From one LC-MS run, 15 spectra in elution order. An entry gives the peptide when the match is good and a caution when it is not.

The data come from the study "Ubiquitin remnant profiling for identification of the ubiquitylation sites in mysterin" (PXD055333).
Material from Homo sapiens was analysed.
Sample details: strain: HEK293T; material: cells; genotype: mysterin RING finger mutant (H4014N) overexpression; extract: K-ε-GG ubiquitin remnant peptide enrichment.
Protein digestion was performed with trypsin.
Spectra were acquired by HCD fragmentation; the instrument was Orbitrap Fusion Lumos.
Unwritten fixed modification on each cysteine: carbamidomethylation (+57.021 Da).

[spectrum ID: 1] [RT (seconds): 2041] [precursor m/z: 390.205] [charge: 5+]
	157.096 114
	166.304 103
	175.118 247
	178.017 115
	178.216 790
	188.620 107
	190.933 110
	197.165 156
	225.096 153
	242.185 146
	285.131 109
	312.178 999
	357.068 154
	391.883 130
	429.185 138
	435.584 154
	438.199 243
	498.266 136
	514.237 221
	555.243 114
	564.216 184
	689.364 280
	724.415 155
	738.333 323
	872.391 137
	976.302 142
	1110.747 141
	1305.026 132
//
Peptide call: KLPK(gg)GTVSFHSHSDHR (favoured) / K(gg)LPKGTVSFHSHSDHR (outside chance)
The peaks do not settle the modification site.
Organism: Homo sapiens
Labelled peaks (top candidate): {"y2": 312.178, "y6": 738.333, "y1": 175.118, "y7^2": 438.199, "y4": 514.237, "b2": 242.185, "y7-H2O^2": 429.185, "internal PK(gg)GT": 498.266, "y9^2": 555.243}

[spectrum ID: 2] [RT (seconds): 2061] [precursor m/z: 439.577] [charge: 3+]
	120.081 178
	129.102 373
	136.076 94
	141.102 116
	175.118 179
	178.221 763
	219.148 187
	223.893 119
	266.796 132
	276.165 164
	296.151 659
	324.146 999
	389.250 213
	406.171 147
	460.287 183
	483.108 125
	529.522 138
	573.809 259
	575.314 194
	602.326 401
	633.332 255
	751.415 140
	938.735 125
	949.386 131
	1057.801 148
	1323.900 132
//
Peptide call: LK(gg)EKEDALTR (uncertain) / LKEK(gg)EDALTR (uncertain)
The peaks do not settle the modification site.
Organism: Homo sapiens
Labelled peaks (top candidate): {"y9^2": 602.326, "y3": 389.250, "y5": 575.314, "y4": 460.287, "y1": 175.118, "y2": 276.165}

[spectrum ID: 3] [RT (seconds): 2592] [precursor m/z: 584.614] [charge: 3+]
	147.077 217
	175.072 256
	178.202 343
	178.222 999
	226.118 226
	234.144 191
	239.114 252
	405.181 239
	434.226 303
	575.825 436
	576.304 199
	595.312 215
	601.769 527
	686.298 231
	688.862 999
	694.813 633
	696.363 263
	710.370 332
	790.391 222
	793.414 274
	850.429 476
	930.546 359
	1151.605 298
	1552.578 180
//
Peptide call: AK(gg)TTPECGPTGYVEK (probable)
Chemical formula: C74H118N20O27S
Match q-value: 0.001
Organism: Homo sapiens
Labelled peaks: {"y8": 850.429, "y7": 793.414, "y6": 696.363, "y5": 595.312}

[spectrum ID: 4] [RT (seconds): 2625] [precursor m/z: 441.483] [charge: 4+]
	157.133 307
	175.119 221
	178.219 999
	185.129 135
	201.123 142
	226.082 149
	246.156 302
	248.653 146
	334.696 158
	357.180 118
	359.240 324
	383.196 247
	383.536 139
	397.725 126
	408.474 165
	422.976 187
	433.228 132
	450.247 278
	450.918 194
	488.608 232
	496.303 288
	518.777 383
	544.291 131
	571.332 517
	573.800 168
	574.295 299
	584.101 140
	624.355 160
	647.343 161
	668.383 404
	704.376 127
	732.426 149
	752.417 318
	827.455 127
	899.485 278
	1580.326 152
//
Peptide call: ENLK(gg)QHFQQHLAR (secure)
Chemical formula: C76H119N27O22
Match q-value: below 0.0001
Organism: Homo sapiens
Labelled peaks: {"y8^2": 518.777, "y3": 359.240, "y6": 752.417, "y2": 246.156, "y9-NH3^2": 574.295, "y4": 496.303, "y7^2": 450.247, "y7": 899.485, "y1": 175.119, "y5": 624.355, "b2-H2O": 226.082, "y4^2": 248.653, "b3": 357.180}

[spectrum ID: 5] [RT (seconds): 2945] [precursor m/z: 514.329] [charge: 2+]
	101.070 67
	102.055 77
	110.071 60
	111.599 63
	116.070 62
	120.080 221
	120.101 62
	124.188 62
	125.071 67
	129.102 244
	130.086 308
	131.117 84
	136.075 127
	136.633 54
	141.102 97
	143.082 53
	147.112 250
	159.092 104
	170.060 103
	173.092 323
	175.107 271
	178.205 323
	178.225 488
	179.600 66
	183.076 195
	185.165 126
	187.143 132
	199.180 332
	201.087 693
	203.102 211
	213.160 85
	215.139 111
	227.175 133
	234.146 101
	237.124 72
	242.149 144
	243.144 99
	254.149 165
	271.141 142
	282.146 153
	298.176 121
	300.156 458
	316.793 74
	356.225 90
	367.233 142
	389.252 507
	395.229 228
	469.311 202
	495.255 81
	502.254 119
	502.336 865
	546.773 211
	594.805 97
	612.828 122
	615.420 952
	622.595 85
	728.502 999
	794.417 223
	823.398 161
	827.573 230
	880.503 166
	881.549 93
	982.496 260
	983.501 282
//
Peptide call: EAVLLLK(gg)K (secure)
Chemical formula: C47H86N12O13
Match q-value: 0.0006
Organism: Homo sapiens
Labelled peaks: {"y5": 728.502, "y4": 615.420, "y3": 502.336, "b2": 201.087, "y2": 389.252, "b3": 300.156, "internal LL-CO": 199.180, "a2": 173.092, "y1-NH3": 130.086, "y1": 147.112, "y1-H2O": 129.102, "y6": 827.573, "b4-H2O": 395.229, "internal LLK(gg)": 469.311, "b2-H2O": 183.076, "b3-H2O": 282.146, "internal LL": 227.175, "internal VL-CO": 185.165, "b7": 881.549, "internal VL": 213.160, "a1": 102.055}

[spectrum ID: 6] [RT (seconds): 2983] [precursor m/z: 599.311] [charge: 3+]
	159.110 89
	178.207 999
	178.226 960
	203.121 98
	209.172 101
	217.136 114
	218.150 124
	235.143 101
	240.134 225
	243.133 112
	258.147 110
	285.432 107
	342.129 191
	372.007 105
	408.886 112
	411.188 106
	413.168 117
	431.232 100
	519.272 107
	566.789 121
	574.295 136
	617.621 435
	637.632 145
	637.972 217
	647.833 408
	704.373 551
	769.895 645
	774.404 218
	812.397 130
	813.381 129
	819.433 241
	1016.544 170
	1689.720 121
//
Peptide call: ASVMLFMK(gg)GNKQEAK (probable)
Chemical formula: C77H130N22O23S2
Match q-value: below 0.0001
Organism: Homo sapiens
Labelled peaks: {"y12^2": 769.895, "y11^2": 704.373, "y10^2": 647.833, "y13^2": 819.433, "b3-H2O": 240.134, "y7": 774.404, "y8": 1016.544, "y9^2": 574.295, "y2": 218.150, "b3": 258.147, "internal SVML": 431.232}

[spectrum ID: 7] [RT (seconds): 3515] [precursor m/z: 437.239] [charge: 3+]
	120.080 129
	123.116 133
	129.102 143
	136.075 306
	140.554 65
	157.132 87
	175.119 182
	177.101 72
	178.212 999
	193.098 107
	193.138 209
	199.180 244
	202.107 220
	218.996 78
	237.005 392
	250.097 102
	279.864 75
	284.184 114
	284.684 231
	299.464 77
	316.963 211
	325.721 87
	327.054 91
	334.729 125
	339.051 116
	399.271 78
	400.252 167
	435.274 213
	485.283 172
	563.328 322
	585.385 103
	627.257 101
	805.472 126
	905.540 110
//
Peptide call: AGYNVK(gg)QLFR (probable)
Chemical formula: C59H92N18O16
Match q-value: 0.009
Labelled peaks: {"y4": 563.328, "Imm-Y": 136.075, "y3": 435.274, "y1": 175.119, "Imm-F": 120.080, "y5": 805.472}

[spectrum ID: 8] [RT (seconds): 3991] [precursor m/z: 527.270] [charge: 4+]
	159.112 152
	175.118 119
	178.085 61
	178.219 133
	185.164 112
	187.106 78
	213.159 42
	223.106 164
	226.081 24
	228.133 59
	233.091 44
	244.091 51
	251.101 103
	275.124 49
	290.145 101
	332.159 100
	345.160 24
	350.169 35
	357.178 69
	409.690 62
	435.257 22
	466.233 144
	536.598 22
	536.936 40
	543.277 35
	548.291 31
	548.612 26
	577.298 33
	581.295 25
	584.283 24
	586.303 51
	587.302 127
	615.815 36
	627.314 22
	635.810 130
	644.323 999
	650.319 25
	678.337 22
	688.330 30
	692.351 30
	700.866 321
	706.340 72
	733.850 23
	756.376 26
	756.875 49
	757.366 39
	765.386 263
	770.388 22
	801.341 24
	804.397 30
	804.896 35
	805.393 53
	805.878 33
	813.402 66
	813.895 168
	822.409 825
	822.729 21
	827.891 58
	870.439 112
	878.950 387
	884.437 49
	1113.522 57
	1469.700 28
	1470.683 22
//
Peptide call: YSVINEINK(gg)IRENEDR (secure)
Chemical formula: C88H144N28O32
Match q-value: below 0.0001
Organism: Homo sapiens
Labelled peaks: {"y9^2": 644.323, "y12^2": 822.409, "y13^2": 878.950, "y10^2": 700.866, "y11^2": 765.386, "y12-NH3^2": 813.895, "a2": 223.106, "internal SV-CO": 159.112, "y7^2": 466.233, "y9-NH3^2": 635.810, "y8^2": 587.302, "y1": 175.118, "y13-NH3^2": 870.439, "internal VI-CO": 185.164, "b2": 251.101, "y2": 290.145, "b3-H2O": 332.159, "internal SV": 187.106, "b6": 706.340, "internal INE": 357.178, "y12-H2O^2": 813.402, "y6^2": 409.690, "internal IN": 228.133, "internal NE": 244.091, "y13^3": 586.303, "y11-NH3^2": 756.875, "b2-H2O": 233.091, "internal VI": 213.159, "b3": 350.169, "b5": 577.298, "y10-NH3^2": 692.351, "b6-H2O": 688.330, "y11-H2O^2": 756.376, "y12^3": 548.612, "y6-NH3": 801.341, "internal NE-H2O": 226.081}

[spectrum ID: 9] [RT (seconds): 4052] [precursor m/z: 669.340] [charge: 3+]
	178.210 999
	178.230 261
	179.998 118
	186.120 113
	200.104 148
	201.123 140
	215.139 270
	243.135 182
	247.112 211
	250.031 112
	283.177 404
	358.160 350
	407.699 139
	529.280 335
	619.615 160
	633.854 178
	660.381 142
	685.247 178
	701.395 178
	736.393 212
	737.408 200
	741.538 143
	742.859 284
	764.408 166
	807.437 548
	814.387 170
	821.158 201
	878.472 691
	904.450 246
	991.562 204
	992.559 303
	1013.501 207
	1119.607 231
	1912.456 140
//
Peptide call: YYM(ox)LNIEAAK(gg)DLLYR (uncertain)
Labelled peaks: {"y7": 992.559, "b6": 814.387}

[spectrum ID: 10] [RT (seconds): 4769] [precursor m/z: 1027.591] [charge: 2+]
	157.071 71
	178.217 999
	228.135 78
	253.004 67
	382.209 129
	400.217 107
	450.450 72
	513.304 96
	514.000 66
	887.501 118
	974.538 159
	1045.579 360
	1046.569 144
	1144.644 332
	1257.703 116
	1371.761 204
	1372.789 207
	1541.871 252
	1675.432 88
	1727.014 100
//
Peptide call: NLTALGLNLVASGGTAK(gg)ALR (probable)
Chemical formula: C88H156N28O28
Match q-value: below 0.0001
Organism: Homo sapiens
Labelled peaks: {"y10": 1045.579, "y11": 1144.644, "y15": 1541.871, "y13": 1371.761, "y9": 974.538, "b4-H2O": 382.209, "y8": 887.501, "y12": 1257.703, "b4": 400.217, "b5": 513.304, "b2": 228.135}

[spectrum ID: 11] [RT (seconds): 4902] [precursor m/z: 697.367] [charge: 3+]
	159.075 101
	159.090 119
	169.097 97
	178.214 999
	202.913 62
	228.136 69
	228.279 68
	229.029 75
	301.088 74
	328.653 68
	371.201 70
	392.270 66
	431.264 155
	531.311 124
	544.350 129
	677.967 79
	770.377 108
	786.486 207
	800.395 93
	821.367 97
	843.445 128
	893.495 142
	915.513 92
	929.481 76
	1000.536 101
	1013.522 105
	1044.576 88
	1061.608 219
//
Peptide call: EATQPEPIYAESTKRK(gg)K (outside chance) / EATQPEPIYAESTK(gg)RKK (outside chance)
The peaks do not settle the modification site.
Labelled peaks (top candidate): {"y8": 1061.608, "y6^2": 431.264, "y8^2": 531.311, "y8-NH3": 1044.576}

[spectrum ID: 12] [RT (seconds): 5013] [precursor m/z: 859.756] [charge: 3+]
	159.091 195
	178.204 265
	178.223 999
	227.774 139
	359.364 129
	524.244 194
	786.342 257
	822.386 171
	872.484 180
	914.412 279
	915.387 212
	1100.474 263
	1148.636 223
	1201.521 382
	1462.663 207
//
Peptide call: AVFQTQQAK(gg)FLTWQFDGEYR (probable)
Chemical formula: C119H169N31O34
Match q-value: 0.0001
Organism: Homo sapiens
Labelled peaks: {"y9": 1201.521, "y8": 1100.474, "y6": 786.342, "Imm-W": 159.091, "y4": 524.244}

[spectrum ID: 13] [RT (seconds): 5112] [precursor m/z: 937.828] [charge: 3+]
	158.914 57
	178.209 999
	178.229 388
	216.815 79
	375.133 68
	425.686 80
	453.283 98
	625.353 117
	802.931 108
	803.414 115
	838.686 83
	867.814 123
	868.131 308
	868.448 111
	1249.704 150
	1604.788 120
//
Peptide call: (pyro)-QVPK(gg)LLSALCPEEPPVHSSAQIVSK (uncertain)
Labelled peaks: {"y12": 1249.704, "y12^2": 625.353, "y15^2": 802.931}

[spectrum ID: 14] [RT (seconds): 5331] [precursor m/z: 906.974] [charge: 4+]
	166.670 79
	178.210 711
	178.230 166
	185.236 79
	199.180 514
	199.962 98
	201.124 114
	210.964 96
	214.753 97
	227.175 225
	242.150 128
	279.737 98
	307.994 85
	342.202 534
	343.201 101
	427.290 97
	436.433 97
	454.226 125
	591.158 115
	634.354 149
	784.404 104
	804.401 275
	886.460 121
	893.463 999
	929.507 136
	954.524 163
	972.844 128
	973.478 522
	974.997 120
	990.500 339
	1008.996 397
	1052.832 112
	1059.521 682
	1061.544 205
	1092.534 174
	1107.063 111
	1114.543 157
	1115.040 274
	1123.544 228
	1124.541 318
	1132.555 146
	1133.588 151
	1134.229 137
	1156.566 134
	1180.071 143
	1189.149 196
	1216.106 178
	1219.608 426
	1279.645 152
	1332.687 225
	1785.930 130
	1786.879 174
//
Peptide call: LIDIQEK(gg)IQALQTACPDLQLSAASVGNCPTKK (probable)
Chemical formula: C154H262N44O52S2
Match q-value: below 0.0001
Organism: Homo sapiens
Labelled peaks: {"y17^2": 893.463, "y20^2": 1059.521, "b3": 342.202, "y18^2": 973.478, "a2": 199.180, "y12": 1219.608, "y19^2": 1008.996, "y9": 990.500, "y7": 804.401, "y21-NH3^2": 1115.040, "y21^2": 1123.544, "y13": 1332.687, "b2": 227.175, "y10": 1061.544, "b7": 954.524, "y21-H2O^2": 1114.543, "y24^2": 1279.645, "y30^3": 1133.588, "y22^2": 1180.071, "y17": 1785.930, "internal IQ": 242.150, "internal PDLQ": 454.226, "y8-NH3": 886.460, "internal LS": 201.124}

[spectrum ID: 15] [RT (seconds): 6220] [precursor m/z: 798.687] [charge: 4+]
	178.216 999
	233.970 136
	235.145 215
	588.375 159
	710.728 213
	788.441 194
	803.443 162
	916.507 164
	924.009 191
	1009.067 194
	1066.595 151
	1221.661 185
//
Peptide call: LLGLGQK(gg)HLVM(ox)GDIPAAVNAFQEAASLLGK (uncertain)
Labelled peaks: {"y8": 788.441, "y9": 916.507, "b14^2": 803.443, "y6": 588.375}